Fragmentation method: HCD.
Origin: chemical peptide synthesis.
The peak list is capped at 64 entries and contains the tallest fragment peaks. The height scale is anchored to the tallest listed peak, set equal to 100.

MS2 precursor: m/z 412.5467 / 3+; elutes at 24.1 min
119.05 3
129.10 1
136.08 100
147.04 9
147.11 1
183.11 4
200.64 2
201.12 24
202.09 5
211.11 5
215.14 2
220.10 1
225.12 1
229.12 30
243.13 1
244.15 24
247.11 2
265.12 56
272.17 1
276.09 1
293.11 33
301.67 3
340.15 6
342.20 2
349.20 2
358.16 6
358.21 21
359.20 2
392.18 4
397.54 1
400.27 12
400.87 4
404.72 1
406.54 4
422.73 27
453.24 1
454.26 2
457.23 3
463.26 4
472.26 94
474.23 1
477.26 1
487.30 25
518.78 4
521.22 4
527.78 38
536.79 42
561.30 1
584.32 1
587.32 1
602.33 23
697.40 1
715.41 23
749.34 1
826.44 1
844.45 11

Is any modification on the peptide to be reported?
Modifications to report: none.

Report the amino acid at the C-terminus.
Lysine [K].

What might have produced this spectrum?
{"YEVELDSPRK": 0.99}

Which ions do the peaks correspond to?
129.10 → y1-H2O
136.08 → Imm-Y
147.11 → y1
200.64 → y3 2+
201.12 → internal EV-CO
211.11 → internal EV-H2O
215.14 → internal EL-CO
225.12 → internal EL-H2O
229.12 → internal EV
243.13 → internal EL
244.15 → y4 2+
265.12 → a2
293.11 → b2
301.67 → y5 2+
340.15 → internal EVE-H2O
342.20 → internal VEL
349.20 → y6-H2O 2+
358.16 → internal EVE
358.21 → y6 2+
392.18 → b3
400.27 → y3
406.54 → precursor-H2O 3+
422.73 → y7 2+
457.23 → internal VELD
463.26 → y8-H2O 2+
472.26 → y8 2+
487.30 → y4
521.22 → b4
527.78 → y9-H2O 2+
536.79 → y9 2+
584.32 → y5-H2O
602.33 → y5
697.40 → y6-H2O
715.41 → y6
749.34 → b6
826.44 → y7-H2O
844.45 → y7

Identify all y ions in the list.
y1, y3, y4, y5, y6, y7, y8 and y9.

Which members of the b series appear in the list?
b2, b3, b4 and b6.

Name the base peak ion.
m/z 136.08: Imm-Y, the immonium ion of tyrosine.

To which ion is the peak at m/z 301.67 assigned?
Identity of m/z 301.67: y5 2+ - the last 5 residues (DSPRK), charge 2+.